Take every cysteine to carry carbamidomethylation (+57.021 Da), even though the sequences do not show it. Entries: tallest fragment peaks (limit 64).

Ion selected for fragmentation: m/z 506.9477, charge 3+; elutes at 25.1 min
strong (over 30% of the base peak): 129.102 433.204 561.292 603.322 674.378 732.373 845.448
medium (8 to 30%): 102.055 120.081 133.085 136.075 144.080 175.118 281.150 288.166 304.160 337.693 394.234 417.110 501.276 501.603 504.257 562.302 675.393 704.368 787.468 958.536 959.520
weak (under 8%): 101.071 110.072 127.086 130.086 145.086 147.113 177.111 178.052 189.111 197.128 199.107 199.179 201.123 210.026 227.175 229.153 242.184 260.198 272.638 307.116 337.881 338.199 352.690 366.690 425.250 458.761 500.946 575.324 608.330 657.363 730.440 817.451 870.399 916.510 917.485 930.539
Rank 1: FREAVEILKEER
Probability: 0.99
Modified residues: none
Chemical formula: C67H111N19O21
Calculated mass: 1517.8202 Da
Precursor error: +0.7 ppm
Share of listed intensity explained: 70%
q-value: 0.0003
Source protein: Protein CotJC (cotJC, Q45538)
Neutral mass: 1517.821 Da
Annotation:
* 732.373 = b6
* 561.292 = y4
* 674.378 = y5
* 845.448 = b7
* 433.204 = y3
* 603.322 = b5
* 304.160 = y2
* 175.118 = y1
* 337.693 = y5++
* 102.055 = E immonium
* 281.150 = y4++
* 504.257 = b4
* 958.536 = b8
* 394.234 = y6++
* 787.468 = y6
* 120.081 = F immonium
* 144.080 = b2-NH3++
* 704.368 = a6
* 501.276 = precursor-NH3+++
* 458.761 = y7++
* 817.451 = a7
* 608.330 = b10++
* 930.539 = a8
* 366.690 = b6++
* 575.324 = a5
* 199.179 = int IL-CO
* 272.638 = y4-NH3++
* 500.946 = precursor-H2O+++
* 916.510 = y7
* 242.184 = int LK
* 227.175 = int IL
* 657.363 = y5-NH3

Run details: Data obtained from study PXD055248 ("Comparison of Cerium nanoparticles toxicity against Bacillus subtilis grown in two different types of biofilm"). The sample analysed here came from Bacillus subtilis. Conditions of this sample: strain: NCIB3610. The digest was prepared with trypsin. Instrument for these spectra: Q Exactive.